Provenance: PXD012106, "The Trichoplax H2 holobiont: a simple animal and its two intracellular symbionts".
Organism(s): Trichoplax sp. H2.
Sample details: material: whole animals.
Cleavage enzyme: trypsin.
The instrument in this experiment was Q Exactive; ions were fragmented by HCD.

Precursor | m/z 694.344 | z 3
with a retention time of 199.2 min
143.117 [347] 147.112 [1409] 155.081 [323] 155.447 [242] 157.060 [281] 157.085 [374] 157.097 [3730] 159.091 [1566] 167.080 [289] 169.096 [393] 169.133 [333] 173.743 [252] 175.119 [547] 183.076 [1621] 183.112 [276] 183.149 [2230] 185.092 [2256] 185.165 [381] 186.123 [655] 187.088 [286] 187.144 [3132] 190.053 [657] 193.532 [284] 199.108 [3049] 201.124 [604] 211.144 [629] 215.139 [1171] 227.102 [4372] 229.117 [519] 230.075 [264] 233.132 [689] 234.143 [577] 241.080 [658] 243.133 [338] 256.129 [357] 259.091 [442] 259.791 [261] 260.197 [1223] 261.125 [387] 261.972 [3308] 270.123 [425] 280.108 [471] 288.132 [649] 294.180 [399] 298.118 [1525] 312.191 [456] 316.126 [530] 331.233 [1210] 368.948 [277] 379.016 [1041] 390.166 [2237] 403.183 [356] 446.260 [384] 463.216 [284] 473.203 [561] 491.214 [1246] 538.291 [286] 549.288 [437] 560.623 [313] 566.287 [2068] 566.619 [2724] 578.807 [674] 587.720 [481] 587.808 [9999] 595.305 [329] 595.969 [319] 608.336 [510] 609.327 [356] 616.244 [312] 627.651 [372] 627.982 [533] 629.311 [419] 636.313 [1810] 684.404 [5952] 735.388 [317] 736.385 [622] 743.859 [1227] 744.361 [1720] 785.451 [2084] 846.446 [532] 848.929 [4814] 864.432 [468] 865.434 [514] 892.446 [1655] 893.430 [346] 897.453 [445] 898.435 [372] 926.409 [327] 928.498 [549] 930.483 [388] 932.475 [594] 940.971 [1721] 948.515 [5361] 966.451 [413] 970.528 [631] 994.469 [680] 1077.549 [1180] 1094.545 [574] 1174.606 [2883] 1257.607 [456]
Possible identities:
* (ac)-SAPSPITQYKDQDYNALK (99%)
Matched intensity: 19%
Backbone bonds with an ion: 11 of 17
Order not fixed by the main ion series: S1-A2, P5-I6, T7-Q8, D11-D13, Y14-N15
Peak annotations: 848.929 [y14²⁺], 940.971 [y16²⁺], 744.361 [y12²⁺+i], 892.446 [y15²⁺], 183.076 [b2-H2O], 147.112 [y1], 743.859 [y12²⁺], 260.197 [y2], 331.233 [y3], 1094.545 [y9], 627.982 [y16³⁺+i], 608.336 [y5], 1257.607 [y10], 549.288 [b10-H2O²⁺], 629.311 [y10²⁺], 966.451 [y8], 627.651 [y16³⁺], 595.305 [b6]